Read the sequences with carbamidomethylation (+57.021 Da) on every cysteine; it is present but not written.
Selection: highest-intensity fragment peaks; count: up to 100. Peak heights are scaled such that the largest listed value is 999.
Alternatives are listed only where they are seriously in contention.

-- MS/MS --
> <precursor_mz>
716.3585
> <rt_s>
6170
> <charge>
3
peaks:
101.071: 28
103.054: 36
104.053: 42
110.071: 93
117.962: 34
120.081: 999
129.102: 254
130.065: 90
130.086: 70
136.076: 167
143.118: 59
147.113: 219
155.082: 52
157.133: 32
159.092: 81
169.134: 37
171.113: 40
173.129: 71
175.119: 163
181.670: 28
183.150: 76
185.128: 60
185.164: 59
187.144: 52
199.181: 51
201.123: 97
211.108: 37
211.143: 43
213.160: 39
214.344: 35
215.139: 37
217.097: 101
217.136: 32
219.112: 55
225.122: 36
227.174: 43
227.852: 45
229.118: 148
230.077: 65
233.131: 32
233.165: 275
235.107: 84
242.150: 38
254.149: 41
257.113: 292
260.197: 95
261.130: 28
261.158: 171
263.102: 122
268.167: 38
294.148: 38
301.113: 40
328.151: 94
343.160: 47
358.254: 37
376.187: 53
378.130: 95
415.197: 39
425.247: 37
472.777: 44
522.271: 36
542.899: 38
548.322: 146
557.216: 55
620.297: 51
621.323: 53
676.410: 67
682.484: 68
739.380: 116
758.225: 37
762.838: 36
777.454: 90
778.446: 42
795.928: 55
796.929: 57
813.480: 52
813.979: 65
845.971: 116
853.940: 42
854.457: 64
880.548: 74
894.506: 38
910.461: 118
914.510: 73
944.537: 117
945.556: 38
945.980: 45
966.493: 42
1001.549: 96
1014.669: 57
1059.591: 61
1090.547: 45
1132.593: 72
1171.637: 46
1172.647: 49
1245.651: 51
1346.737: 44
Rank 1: (fo)-DLANDIMTLMSHTKPYIR
Certainty: 80%
Neutral mass: 2146.054 Da
Marked peaks:
257.113 b2
136.076 immonium Y
175.119 y1
229.118 a2
548.322 y4
910.461 y15++
739.380 y12++
1001.549 y8
328.151 b3
110.071 immonium H
777.454 y6
914.510 y7
1132.593 y9
676.410 y5
795.928 y13++
557.216 b5
343.160 int(NDI)
945.980 y16++
1346.737 y11
104.053 immonium M
301.113 int(AND)

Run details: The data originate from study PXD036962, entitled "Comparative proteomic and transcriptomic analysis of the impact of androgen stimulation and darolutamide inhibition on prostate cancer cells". The sample under study is from Homo sapiens. Sample details: strain: VCaP; material: prostate cancer cell line. Digestion: trypsin. Instrument used: Q Exactive Plus. Fragmentation used: HCD.